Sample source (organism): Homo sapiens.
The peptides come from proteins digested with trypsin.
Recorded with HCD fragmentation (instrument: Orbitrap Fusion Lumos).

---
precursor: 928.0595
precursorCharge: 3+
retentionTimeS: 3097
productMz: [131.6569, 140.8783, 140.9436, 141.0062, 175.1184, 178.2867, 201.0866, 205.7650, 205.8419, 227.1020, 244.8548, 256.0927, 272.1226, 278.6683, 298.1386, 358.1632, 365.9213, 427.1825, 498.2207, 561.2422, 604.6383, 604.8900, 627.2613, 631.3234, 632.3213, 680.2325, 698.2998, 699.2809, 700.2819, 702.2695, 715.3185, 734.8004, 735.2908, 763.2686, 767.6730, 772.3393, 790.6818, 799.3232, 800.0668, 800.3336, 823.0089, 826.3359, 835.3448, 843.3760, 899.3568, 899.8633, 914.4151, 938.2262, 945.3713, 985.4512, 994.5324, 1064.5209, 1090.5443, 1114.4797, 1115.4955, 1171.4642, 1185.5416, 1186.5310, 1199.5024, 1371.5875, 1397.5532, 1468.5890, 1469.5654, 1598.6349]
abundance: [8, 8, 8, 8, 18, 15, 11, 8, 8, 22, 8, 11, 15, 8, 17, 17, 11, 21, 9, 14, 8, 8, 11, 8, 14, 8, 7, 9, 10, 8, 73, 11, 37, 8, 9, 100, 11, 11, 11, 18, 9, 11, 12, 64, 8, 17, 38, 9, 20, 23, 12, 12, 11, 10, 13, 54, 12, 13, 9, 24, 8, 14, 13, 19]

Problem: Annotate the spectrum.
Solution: {"175.1184": "y1 +R", "561.2422": "y4 +PC[Carbamidomethyl]E", "715.3185": "y6 +PG", "358.1632": "y6(2+)", "772.3393": "y7 +G", "843.3760": "y8 +A", "914.4151": "y9 +A", "985.4512": "y10 +A", "1114.4797": "y11 +E", "1185.5416": "y12 +A", "698.2998": "b5", "945.3713": "b7 +C[Carbamidomethyl]S", "1171.4642": "b9 +PE", "1397.5532": "b11 +PE", "699.2809": "b11(2+)", "1468.5890": "b12 +A", "734.8004": "b12(2+)", "799.3232": "b13(2+) +E", "899.3568": "b15(2+) +AE", "272.1226": "y4-18(2+)", "201.0866": "internal EA", "227.1020": "internal PE", "298.1386": "internal PEA", "427.1825": "internal EPEA", "498.2207": "internal PEAEA", "627.2613": "internal PEAEAE", "899.8633": "b15(2+)+i"}

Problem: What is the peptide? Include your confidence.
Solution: {"RFSFC[Carbamidomethyl]C[Carbamidomethyl]SPEPEAEAEAAAGPGPC[Carbamidomethyl]ER": "99%"}

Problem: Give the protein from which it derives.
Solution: Sequestosome-1 (SQSTM1, Q13501), residues 22 to 46.

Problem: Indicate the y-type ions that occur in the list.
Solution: y1, y4, y6, y7, y8, y9, y10, y11 and y12.

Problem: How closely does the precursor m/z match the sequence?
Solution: Error -0.5 ppm vs. calculated m/z 928.0600.

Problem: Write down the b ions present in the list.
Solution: b5, b7, b9, b11, b12, b13 and b15.